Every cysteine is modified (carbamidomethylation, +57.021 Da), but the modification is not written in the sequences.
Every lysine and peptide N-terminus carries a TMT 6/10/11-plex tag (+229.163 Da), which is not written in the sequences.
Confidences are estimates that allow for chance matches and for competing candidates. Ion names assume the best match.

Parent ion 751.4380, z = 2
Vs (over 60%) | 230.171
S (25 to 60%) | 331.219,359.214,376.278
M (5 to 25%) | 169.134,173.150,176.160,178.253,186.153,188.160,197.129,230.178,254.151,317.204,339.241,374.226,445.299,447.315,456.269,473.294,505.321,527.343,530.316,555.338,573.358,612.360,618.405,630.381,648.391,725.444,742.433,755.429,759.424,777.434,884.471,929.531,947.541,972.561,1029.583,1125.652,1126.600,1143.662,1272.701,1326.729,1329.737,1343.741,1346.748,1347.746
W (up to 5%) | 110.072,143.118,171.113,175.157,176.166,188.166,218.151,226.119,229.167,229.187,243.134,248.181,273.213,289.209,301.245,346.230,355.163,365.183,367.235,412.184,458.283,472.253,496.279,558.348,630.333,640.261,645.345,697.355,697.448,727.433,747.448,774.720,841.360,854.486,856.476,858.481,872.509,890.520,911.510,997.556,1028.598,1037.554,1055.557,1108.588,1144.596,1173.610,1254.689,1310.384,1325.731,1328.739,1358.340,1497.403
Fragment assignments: 230.171: whole tag; 254.151: internal VGP; 289.209: a1; 317.204: b1; 346.230: a2; 355.163: internal PQE; 374.226: b2; 376.278: y1; 412.184: internal GPQE; 445.299: a3; 473.294: b3; 505.321: y2; 530.316: b4; 618.405: y3; 727.433: a6; 742.433: precursor-H2O++; 747.448: y4; 755.429: b6; 856.476: a7; 858.481: y5-NH3; 884.471: b7; 972.561: y6; 997.556: b8; 1029.583: y7; 1108.588: b9-H2O; 1126.600: b9
Ranking:
1. SGVGPQEIEK: near certain
Mods: only the fixed ones
Monoisotopic mass: 1500.8554 Da
Precursor error: +4.1 ppm
Cleavages seen: 8 of 9
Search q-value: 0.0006
Taxon: Desulfitobacterium hafniense
Order not fixed by the main ion series: P5-Q6

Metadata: Species of origin: Desulfitobacterium hafniense DCB-2. Experimental condition: strain: DCB-2; material: cells; extract: OFF-Gel peptide fraction; fraction: 02. Digestion: trypsin. Fragment spectra were generated by HCD and measured on Orbitrap Fusion Lumos.